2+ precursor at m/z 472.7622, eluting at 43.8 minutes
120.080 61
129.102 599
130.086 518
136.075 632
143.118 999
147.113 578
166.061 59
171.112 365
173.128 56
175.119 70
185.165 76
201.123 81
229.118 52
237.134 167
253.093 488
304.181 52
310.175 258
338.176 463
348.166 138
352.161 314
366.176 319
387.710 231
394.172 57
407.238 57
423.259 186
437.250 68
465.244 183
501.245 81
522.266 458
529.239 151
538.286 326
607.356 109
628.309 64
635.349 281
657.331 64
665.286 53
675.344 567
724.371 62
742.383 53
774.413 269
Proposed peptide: GLVHDIYK, probability 99%
Modifications: none; Explained intensity: 90%; Bond coverage: 6 of 7; Residues whose order the peaks leave open: G1-L2
Peak assignments: 147.113: y1 | 310.175: y2 | 423.259: y3 | 538.286: y4 | 675.344: y5 | 338.176: y5^2 | 774.413: y6 | 387.710: y6^2 | 171.112: b2 | 407.238: b4 | 522.266: b5 | 635.349: b6 | 129.102: y1-H2O | 130.086: y1-NH3 | 657.331: y5-H2O | 143.118: a2 | 607.356: a6 | 201.123: internal DI-CO | 229.118: internal DI | 237.134: internal VH | 253.093: internal HD | 352.161: internal VHD | 366.176: internal HDI | 465.244: internal LVHD | 529.239: internal HDIY | 136.075: imm(Y)

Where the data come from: organism=Marchantia polymorpha. Digestion protease: trypsin. Setup: Orbitrap Exploris 480, HCD.